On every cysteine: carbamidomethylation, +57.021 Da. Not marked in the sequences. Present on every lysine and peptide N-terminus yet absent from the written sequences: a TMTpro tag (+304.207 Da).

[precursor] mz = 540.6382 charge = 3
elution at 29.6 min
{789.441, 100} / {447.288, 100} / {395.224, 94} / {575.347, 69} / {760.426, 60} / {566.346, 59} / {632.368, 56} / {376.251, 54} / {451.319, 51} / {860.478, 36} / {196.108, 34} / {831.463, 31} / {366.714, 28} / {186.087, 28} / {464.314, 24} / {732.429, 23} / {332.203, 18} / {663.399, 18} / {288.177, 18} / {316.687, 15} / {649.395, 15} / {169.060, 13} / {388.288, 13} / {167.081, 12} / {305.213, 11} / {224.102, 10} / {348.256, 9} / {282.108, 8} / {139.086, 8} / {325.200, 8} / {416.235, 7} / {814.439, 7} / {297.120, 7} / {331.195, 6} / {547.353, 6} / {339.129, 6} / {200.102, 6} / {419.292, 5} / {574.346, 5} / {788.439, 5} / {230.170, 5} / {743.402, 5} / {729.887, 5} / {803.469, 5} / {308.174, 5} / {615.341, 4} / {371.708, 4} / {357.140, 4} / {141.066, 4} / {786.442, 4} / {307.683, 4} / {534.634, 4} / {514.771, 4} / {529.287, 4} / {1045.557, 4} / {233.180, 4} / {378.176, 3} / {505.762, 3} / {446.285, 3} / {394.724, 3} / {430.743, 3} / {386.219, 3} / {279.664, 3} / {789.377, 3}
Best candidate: AAQGQAGS[-18.0106]PDK
Match confidence: fairly high
Could also be: n/a
Elemental formula: C57[13C]14H116N16[15N]4O22
Theoretical neutral mass: 1618.8924 Da
Explained intensity: 80%
Bonds covered: 10 of 10
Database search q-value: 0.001
From protein: SRC kinase signaling inhibitor 1 (SRCIN1, Q9C0H9)
Position in protein: 1111-1121
Protein's organism: Homo sapiens
Precursor neutral mass: 1618.893 Da
Annotated peaks:
mz,ion
139.09,int(S[-18.0106]P-CO)
167.08,int(S[-18.0106]P)
186.09,int(QG)
200.10,int(AQ)
224.10,int(GS[-18.0106]P)
282.11,int(S[-18.0106]PD)
305.21,cleaved tag
332.20,y3++
339.13,int(GS[-18.0106]PD)
348.26,a1
366.71,y4++
376.25,b1
386.22,y5-H2O++
395.22,y5++
419.29,a2
430.74,y6++
447.29,b2
451.32,y1
514.77,y8-NH3++
534.63,p-H2O+++
547.35,a3
566.35,y2
575.35,b3
615.34,b4-NH3
632.37,b4
663.40,y3
732.43,a5
743.40,b5-NH3
760.43,b5
789.44,y5
803.47,a6
814.44,b6-NH3
831.46,b6
860.48,y6
1045.56,y8

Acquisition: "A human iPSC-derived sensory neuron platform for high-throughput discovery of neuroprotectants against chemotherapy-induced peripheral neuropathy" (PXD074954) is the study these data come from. The specimen is from Homo sapiens. Recorded for this sample: run type: fraction series; extract: Fe-NTA phosphopeptide enrichment; fraction: 4. Enzyme used for proteolysis: trypsin. The mass spectrometer used was Orbitrap Ascend, with HCD as the fragmentation method.